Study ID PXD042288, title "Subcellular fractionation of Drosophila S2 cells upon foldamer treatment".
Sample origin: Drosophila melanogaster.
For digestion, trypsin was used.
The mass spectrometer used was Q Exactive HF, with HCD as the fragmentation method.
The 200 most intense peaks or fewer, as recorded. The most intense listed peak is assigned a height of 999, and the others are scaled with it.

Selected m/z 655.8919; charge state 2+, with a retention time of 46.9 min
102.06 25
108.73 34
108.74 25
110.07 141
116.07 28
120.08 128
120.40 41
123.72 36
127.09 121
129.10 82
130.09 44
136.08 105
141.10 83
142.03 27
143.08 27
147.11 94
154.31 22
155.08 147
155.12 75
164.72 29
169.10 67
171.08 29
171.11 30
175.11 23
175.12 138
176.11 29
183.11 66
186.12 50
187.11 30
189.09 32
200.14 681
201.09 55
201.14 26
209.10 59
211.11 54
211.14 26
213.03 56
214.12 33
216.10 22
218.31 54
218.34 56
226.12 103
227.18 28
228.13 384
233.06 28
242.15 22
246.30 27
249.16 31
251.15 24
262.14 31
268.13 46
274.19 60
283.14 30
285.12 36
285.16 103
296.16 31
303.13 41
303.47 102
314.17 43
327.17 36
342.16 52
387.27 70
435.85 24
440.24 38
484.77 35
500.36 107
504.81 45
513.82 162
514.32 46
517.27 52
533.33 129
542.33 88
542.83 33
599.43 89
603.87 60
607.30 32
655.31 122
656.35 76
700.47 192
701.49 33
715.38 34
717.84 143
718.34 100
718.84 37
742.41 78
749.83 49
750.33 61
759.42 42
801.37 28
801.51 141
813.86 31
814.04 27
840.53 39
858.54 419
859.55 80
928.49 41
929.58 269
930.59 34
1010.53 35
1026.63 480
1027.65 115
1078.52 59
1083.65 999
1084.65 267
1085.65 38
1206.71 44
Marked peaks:
- 175.12: y1 +R
- 274.19: y2 +V
- 387.27: y3 +I
- 500.36: y4 +I
- 599.43: y5 +V
- 700.47: y6 +T
- 801.51: y7 +T
- 858.54: y8 +G
- 929.58: y9 +A
- 1026.63: y10 +P
- 513.82: y10(2+)
- 1083.65: y11 +G
- 542.33: y11(2+)
- 228.13: b2 +NI
- 285.16: b3 +G
- 840.53: y8-18
- 504.81: y10-18(2+)
- 533.33: y11-18(2+)
- 211.11: b2-17
- 268.13: b3-17
- 200.14: a2
- 127.09: internal GP-28
- 141.10: internal PA-28
- 155.08: internal GP
- 169.10: internal PA
- 171.11: internal IG
- 226.12: internal GPA
- 227.18: internal II
- 283.14: internal GPAG
- 327.17: internal PAGT
- 201.14: a2 isotope
- 514.32: y10(2+) isotope
- 542.83: y11(2+) isotope
- 859.55: y8 isotope
- 930.59: y9 isotope
- 1084.65: y11 isotope
- 1085.65: y11 2nd isotope
Best match: NIGPAGTTVIIVR (confident)
Modified residues: none
Chemical formula: C58H103N17O17
Monoisotopic mass: 1309.7718 Da
Explained intensity: 63%
Cleavages seen: 11 of 12
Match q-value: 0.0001
Taxon: Drosophila melanogaster